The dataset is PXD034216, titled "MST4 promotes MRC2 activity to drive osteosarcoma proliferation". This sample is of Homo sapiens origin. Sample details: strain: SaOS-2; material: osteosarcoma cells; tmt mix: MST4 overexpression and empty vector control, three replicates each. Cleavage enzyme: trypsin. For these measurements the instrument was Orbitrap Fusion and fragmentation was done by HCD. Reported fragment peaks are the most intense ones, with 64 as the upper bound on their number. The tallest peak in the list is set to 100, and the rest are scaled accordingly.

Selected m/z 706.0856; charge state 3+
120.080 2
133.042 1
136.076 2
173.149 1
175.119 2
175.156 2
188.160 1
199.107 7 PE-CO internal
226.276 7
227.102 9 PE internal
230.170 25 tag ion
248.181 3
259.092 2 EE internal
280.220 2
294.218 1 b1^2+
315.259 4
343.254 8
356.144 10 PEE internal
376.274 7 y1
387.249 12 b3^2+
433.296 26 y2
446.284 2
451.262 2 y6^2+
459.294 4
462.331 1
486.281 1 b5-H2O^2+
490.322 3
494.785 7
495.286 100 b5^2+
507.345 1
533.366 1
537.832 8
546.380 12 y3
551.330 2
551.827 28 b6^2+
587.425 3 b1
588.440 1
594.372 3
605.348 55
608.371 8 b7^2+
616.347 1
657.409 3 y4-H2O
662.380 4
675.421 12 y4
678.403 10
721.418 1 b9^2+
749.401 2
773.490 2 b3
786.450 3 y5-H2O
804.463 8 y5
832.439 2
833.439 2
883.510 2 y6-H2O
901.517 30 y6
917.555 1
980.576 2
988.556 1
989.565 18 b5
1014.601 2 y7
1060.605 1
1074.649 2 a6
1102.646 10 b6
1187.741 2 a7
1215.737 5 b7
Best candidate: [TMT6plex]-K[TMT6plex]ADTDLLPEEIGK[TMT6plex]
Certainty: 99%
Mods: a TMT 6/10/11-plex tag on the N-terminus, a TMT 6/10/11-plex tag on K1 and a TMT 6/10/11-plex tag on K13; Elemental formula: C86[13C]12H165N18[15N]3O29; Calculated monoisotopic mass: 2115.2396 Da; Error: -2.2 ppm; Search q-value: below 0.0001; Organism: Homo sapiens; Order not fixed by the main ion series: A2-D3, T4-D5